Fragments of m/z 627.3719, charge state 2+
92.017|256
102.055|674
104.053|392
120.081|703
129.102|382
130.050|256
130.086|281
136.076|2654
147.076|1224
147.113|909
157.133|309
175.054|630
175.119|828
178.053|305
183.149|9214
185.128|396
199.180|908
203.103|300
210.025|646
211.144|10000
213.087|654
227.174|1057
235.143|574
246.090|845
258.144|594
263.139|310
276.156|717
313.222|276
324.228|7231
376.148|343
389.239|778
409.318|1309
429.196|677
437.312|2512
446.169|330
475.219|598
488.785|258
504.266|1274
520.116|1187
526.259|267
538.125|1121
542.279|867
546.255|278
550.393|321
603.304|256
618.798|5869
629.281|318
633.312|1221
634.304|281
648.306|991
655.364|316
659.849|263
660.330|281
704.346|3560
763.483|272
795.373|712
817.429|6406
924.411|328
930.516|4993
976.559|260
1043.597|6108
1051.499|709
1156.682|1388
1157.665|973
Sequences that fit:
#1 PLLIIAEDIEK (prob. 99%)
Modifications: none
Chemical formula: C58H100N12O18
Theoretical neutral mass: 1252.7279 Da
Intensity explained: 69%
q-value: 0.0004
Source protein: Chaperonin GroEL 1 (groEL1, Q05972)
Protein's organism: Synechocystis sp.
Observed mass: 1252.729 Da
Stretches of unproven order: none
Peak annotations:
92.017|256 "?"
102.055|674 "immonium E"
104.053|392 "?"
120.081|703 "?"
129.102|382 "y1-H2O"
130.050|256 "?"
130.086|281 "y1-NH3"
136.076|2654 "?"
147.076|1224 "?"
147.113|909 "y1"
157.133|309 "IA-CO internal"
175.054|630 "?"
175.119|828 "?"
178.053|305 "?"
183.149|9214 "a2"
185.128|396 "IA internal"
199.180|908 "LL-CO internal"
203.103|300 "?"
210.025|646 "?"
211.144|10000 "b2"
213.087|654 "?"
227.174|1057 "LL internal"
235.143|574 "?"
246.090|845 "?"
258.144|594 "y2-H2O"
263.139|310 "?"
276.156|717 "y2"
313.222|276 "?"
324.228|7231 "b3"
376.148|343 "?"
389.239|778 "y3"
409.318|1309 "a4"
429.196|677 "IAED internal"
437.312|2512 "b4"
446.169|330 "?"
475.219|598 "?"
488.785|258 "?"
504.266|1274 "y4"
520.116|1187 "?"
526.259|267 "?"
538.125|1121 "?"
542.279|867 "?"
546.255|278 "?"
550.393|321 "b5"
603.304|256 "?"
618.798|5869 "?"
629.281|318 "?"
633.312|1221 "y5"
634.304|281 "?"
648.306|991 "?"
655.364|316 "?"
659.849|263 "?"
660.330|281 "?"
704.346|3560 "y6"
763.483|272 "?"
795.373|712 "?"
817.429|6406 "y7"
924.411|328 "?"
930.516|4993 "y8"
976.559|260 "?"
1043.597|6108 "y9"
1051.499|709 "?"
1156.682|1388 "y10"
1157.665|973 "?"

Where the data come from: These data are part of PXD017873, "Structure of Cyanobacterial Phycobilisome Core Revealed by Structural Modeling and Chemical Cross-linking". This one is from Synechocystis sp. PCC 6803 substr. GT-S. Sample details: treatment: BS3 chemical cross-linking. The digesting enzyme was trypsin. The data come from Q Exactive HF.